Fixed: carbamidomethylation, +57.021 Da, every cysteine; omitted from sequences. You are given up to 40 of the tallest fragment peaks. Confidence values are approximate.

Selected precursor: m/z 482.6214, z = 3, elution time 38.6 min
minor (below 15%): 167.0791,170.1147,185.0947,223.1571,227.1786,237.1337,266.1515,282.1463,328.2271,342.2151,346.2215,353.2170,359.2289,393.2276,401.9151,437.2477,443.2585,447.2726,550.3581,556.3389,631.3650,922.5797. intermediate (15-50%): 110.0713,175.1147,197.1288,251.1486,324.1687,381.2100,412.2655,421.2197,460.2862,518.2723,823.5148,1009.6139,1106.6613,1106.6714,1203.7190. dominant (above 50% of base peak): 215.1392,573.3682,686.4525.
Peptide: ELPPSVHLLTLAR
P(correct): 99%
PTMs: none; Molecular formula: C66H112N18O18; Precursor error: +1.5 ppm; Share of listed intensity explained: 75%; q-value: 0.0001; Neutral mass: 1444.842 Da; Stretches of unproven order: E1-L2, T10-R13
Explained peaks: 573.37 (y5), 686.45 (y6), 215.14 (a2), 823.51 (y7), 460.29 (y4), 110.07 (imm H), 1203.72 (y11), 518.27 (int PPSVH), 1009.61 (y9), 1106.67 (y10), 251.15 (int HL), 324.17 (int SVH), 412.27 (y7 2+), 381.21 (int PPSV), 421.22 (int PSVH), 223.16 (int HL-CO), 282.15 (int PPS), 237.13 (int VH), 437.25 (b4), 556.34 (y5-NH3), 922.58 (y8), 443.26 (y4-NH3), 342.22 (y3-NH3)

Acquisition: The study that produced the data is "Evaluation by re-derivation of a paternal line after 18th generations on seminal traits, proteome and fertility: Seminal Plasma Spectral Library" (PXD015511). The origin of the sample is Oryctolagus cuniculus. Sample conditions: strain: paternal line R; material: seminal plasma; extract: 1D SDS-PAGE gel slices, in-gel trypsin digest. The digestion used trypsin. Run on TripleTOF 5600.